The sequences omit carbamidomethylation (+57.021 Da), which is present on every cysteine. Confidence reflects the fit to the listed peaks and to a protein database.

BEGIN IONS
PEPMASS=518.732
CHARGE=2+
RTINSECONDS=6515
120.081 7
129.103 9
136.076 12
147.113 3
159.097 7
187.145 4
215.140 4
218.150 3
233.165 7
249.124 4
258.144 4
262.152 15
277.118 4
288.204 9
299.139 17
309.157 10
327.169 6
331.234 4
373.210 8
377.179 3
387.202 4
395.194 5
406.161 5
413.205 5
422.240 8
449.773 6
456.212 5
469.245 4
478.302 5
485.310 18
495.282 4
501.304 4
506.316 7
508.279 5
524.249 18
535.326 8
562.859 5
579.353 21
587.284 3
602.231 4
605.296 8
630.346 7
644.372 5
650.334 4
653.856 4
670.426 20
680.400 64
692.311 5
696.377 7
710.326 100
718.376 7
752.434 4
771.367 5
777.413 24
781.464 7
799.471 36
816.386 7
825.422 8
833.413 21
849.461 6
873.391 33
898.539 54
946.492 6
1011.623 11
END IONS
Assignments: imm(F) 120.08; imm(Y) 136.08; y2 262.15; a2 299.14; y3 377.18; y4 524.25; y5-H2O 692.31; y5 710.33; y6 873.39
Candidate: YYWFDSR
Estimated confidence: 99%
Competing matches: none found
Mods: none; Formula: C51H61N11O13; Share of listed intensity explained: 28%; Stretches of unproven order: S6-R7

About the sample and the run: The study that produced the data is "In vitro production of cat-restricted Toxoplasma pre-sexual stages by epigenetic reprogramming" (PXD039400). Organisms in this study: Homo sapiens and Toxoplasma gondii RH. Digestion was done with trypsin. Source instrument: Q Exactive HF.